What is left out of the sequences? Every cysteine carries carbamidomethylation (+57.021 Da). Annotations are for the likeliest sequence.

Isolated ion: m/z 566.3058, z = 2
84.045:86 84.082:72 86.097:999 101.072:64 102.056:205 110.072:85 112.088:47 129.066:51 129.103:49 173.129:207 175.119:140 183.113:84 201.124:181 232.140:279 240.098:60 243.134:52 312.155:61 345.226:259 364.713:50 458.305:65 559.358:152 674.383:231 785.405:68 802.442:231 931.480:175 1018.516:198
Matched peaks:
175.119  y_1
232.140  y_2
345.226  y_3
458.305  y_4
559.358  y_5
674.383  y_6
802.442  y_7
931.480  y_8
1018.516  y_9
201.124  b_2
785.405  y_7-NH3
183.113  b_2-H2O
312.155  b_3-H2O
173.129  a_2
84.045  imm(E-H2O)
86.097  imm(L/I)
101.072  imm(Q)
102.056  imm(E)
112.088  imm(R-NH3)
Putative peptide: LSEQDTIIGR (99%)
Chemical formula: C47H82N14O18 | Calculated monoisotopic mass: 1130.5932 Da | Cleavages seen: 9 of 9 | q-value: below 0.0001 | Neutral mass: 1130.597 Da | Stretches of unproven order: none

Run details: Sample: Microbacterium sp. Sample details: strain: HG3. The digestion used trypsin. The instrument in this experiment was Q Exactive HF.